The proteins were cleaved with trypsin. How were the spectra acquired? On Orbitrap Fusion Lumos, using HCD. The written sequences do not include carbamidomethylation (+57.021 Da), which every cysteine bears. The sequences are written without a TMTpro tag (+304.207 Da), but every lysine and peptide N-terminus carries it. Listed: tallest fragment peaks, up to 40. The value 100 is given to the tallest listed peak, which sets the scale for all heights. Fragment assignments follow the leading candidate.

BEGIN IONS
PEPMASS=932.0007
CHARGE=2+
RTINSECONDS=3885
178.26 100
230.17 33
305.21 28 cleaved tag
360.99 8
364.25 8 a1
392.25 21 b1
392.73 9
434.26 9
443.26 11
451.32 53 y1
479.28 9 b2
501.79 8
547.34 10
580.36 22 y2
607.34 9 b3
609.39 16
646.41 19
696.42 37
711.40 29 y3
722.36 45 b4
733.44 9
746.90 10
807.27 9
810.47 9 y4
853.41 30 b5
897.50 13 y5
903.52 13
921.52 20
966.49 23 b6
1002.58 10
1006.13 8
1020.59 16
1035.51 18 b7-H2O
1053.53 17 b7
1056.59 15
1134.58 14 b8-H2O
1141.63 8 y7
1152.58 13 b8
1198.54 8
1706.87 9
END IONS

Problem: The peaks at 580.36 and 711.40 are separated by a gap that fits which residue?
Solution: Difference 131.04, in line with methionine (M) (residue mass 131.04).

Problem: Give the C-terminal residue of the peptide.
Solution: Lysine, symbol K.

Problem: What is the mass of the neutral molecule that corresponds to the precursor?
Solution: The value is 1861.987 Da, the product of (m/z − 1.00728) and 2.

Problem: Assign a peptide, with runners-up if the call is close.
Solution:
* SSQDMLSVMEK (confidence 99%)

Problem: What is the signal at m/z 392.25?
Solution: That's b1 at m/z 392.25, in other words the first residue (S), charge 1+.

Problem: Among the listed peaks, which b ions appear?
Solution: b1, b2, b3, b4, b5, b6, b7 and b8.

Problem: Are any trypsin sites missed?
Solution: The peptide contains none.